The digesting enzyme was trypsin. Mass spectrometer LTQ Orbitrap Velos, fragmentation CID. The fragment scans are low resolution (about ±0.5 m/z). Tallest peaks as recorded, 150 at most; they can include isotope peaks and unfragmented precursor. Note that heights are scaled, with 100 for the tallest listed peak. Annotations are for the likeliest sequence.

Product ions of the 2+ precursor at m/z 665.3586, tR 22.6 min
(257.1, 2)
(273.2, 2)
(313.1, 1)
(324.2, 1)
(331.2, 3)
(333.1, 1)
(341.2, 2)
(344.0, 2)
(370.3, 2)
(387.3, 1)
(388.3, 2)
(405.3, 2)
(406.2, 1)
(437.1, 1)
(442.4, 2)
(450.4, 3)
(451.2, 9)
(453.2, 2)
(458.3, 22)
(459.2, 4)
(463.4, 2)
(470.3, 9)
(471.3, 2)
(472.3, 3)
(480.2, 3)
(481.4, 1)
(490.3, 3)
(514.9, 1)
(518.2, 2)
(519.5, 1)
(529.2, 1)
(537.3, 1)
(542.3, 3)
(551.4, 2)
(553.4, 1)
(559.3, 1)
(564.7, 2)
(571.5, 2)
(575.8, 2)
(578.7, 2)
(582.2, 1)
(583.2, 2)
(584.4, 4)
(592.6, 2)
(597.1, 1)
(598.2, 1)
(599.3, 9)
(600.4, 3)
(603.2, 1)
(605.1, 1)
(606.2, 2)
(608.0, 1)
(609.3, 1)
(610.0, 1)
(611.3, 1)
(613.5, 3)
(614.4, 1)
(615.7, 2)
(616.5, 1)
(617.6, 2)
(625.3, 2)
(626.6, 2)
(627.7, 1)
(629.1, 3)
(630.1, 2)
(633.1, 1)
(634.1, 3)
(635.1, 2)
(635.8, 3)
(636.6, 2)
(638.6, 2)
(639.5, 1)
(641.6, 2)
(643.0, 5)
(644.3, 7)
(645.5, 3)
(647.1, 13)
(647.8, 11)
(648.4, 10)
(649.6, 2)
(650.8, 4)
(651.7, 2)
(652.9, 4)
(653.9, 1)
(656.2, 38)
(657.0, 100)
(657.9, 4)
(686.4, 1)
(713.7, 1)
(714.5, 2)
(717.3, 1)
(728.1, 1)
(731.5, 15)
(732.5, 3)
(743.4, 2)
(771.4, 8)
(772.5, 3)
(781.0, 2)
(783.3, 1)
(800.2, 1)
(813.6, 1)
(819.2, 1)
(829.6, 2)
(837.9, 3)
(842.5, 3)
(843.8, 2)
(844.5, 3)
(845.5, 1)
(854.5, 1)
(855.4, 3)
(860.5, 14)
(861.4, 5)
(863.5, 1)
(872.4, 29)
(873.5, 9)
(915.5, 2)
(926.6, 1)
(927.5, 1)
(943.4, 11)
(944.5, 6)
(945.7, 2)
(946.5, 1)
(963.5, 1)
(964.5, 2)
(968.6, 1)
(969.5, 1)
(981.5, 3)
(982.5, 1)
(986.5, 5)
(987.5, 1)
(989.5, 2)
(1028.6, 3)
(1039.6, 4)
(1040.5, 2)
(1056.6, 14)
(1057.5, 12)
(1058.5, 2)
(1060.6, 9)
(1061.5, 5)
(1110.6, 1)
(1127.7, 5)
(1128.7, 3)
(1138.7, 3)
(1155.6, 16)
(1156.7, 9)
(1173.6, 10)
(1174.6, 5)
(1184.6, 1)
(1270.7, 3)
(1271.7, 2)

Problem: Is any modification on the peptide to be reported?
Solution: No, nothing to report.

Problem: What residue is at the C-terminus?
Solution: Arginine, i.e. R.

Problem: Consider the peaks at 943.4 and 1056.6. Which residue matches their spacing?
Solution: Observed 113.2, residue mass 113.1, matched to leucine or isoleucine (L/I).

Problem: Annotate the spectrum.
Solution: 453.2 b4-NH3; 458.3 y4; 459.2 y4 iso1; 470.3 b4; 471.3 b4 iso1; 599.3 b5; 600.4 b5 iso1; 644.3 y6; 645.5 y6 iso1; 656.2 p-H2O 2+; 731.5 y7; 732.5 y7 iso1; 842.5 y8-H2O; 844.5 a8; 855.4 b8-NH3; 860.5 y8; 861.4 y8 iso1; 872.4 b8; 873.5 b8 iso1; 943.4 b9; 944.5 b9 iso1; 989.5 y9; 1028.6 a10; 1039.6 b10-NH3; 1040.5 b10-NH3 iso1; 1056.6 b10; 1060.6 y10; 1061.5 y10 iso1; 1138.7 b11-NH3; 1155.6 b11; 1156.7 b11 iso1; 1173.6 y11; 1174.6 y11 iso1

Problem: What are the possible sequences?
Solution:
#1 RIAEESGEAIVR - 99%

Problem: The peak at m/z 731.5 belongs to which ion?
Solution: m/z 731.5 is labelled y7, which refers to the last 7 residues (SGEAIVR), charge 1+.